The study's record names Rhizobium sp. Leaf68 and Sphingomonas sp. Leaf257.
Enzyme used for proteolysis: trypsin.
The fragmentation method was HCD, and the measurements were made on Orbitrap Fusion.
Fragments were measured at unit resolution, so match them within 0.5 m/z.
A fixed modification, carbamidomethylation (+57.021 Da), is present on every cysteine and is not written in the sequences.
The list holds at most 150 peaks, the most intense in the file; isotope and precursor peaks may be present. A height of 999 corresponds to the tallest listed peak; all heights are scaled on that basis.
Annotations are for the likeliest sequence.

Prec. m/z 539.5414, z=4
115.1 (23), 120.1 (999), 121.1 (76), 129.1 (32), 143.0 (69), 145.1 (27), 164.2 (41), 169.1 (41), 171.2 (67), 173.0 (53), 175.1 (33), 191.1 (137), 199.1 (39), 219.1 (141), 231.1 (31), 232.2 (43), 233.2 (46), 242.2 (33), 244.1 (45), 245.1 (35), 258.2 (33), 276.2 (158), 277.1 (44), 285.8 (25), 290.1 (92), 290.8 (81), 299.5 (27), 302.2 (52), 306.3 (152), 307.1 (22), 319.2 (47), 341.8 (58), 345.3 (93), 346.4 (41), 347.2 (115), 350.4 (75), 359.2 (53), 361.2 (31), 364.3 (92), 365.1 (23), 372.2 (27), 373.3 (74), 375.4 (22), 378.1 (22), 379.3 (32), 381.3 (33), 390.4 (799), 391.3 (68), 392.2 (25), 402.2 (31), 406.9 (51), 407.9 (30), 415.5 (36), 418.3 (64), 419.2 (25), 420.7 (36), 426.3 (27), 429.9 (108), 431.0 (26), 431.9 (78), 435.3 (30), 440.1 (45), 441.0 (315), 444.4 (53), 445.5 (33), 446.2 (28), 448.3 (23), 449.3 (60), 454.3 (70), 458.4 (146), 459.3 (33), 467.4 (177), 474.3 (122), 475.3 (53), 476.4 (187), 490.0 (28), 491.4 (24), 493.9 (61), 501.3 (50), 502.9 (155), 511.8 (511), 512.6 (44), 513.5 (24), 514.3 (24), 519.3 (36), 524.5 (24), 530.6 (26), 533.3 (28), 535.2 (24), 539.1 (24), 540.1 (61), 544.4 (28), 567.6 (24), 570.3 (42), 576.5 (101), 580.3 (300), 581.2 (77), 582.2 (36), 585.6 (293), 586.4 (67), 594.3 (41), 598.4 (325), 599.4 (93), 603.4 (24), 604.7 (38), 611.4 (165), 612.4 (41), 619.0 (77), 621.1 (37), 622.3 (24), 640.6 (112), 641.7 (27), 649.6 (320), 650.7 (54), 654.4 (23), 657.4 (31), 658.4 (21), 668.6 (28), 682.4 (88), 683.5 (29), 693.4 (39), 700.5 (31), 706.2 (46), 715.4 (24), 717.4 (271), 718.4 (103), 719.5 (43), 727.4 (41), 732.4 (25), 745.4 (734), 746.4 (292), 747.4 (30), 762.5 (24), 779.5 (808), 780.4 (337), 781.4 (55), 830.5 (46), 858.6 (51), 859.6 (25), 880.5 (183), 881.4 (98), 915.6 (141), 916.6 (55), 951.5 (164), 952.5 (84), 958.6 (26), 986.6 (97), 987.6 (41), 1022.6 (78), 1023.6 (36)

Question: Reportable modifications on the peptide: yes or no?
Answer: The answer is no.

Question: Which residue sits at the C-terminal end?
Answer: Arginine, symbol R.

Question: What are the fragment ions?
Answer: 175.1 y1 +R, 232.2 y2 +G, 345.3 y3 +L, 474.3 y4 +E, 611.4 y5 +H, 306.3 y5++, 682.4 y6 +A, 779.5 y7 +P, 390.4 y7++, 880.5 y8 +T, 441.0 y8++, 951.5 y9 +A, 476.4 y9++, 1022.6 y10 +A, 511.8 y10++, 585.6 y11++ +F, 649.6 y13++ +GA, 258.2 b2 +RT, 454.3 b4 +PV, 598.4 b6 +GS, 745.4 b7 +F, 858.6 b8 +L, 429.9 b8++, 915.6 b9 +G, 458.4 b9++, 986.6 b10 +A, 502.9 y10-H2O++, 576.5 y11-H2O++, 640.6 y13-H2O++, 580.3 b6-H2O, 717.4 a7, 120.1 F immonium, 475.3 y4 M+1, 581.2 b6-H2O M+1, 599.4 b6 M+1, 612.4 y5 M+1, 683.5 y6 M+1, 746.4 b7 M+1, 780.4 y7 M+1, 859.6 b8 M+1, 881.4 y8 M+1, 916.6 b9 M+1, 952.5 y9 M+1, 987.6 b10 M+1, 1023.6 y10 M+1

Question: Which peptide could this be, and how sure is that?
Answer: {"RTPVGSFLGAFAATPAHELGR": "99%"}